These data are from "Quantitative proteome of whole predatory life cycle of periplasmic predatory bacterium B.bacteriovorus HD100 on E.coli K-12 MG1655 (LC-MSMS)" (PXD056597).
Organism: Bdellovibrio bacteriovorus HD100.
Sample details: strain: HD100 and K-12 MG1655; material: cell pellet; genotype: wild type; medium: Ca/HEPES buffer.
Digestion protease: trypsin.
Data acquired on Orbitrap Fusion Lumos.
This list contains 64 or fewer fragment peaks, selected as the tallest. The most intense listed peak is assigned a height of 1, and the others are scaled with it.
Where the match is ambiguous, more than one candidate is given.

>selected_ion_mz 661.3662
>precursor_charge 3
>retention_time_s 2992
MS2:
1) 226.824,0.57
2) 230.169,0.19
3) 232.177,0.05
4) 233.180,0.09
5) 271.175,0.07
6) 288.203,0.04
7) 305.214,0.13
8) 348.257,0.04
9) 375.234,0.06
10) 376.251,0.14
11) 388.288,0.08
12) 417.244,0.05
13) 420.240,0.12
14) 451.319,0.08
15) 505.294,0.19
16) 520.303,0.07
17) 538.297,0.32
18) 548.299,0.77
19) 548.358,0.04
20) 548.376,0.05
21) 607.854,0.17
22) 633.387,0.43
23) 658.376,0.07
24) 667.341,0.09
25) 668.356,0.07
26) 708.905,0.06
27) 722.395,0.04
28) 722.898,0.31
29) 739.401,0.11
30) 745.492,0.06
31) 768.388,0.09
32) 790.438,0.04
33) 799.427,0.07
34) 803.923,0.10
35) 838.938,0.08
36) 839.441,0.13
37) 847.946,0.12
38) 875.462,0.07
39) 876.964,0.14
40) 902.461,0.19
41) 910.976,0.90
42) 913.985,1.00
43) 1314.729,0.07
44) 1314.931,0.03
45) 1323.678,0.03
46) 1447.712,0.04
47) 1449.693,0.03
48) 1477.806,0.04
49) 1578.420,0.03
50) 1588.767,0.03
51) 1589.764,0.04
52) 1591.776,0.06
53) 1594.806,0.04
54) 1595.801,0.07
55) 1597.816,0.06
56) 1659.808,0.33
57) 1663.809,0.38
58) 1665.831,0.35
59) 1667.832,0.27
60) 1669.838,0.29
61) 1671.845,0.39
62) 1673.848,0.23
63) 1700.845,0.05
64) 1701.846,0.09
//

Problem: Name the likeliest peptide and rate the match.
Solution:
* [TMTpro]-AEYNK[TMTpro]TEYSLR (confidence 99%)

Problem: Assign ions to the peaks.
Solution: [(271.175, "y2-NH3"), (288.203, "y2"), (305.214, "cleaved tag"), (348.257, "a1"), (375.234, "y3"), (376.251, "b1"), (505.294, "b2"), (538.297, "y4"), (607.854, "b5²⁺"), (658.376, "b6²⁺"), (667.341, "y5"), (668.356, "b3"), (722.898, "b7²⁺"), (739.401, "y9²⁺"), (768.388, "y6"), (803.923, "y10²⁺"), (838.938, "b9-H2O²⁺"), (839.441, "b9-NH3²⁺"), (847.946, "b9²⁺"), (1314.729, "y8"), (1477.806, "y9")]

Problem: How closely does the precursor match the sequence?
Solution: Computed m/z 661.3661, giving +0.1 ppm error.

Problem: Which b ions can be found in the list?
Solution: b1, b2, b3, b5, b6, b7 and b9.

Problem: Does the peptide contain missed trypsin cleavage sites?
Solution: Total missed: 1 (after K5).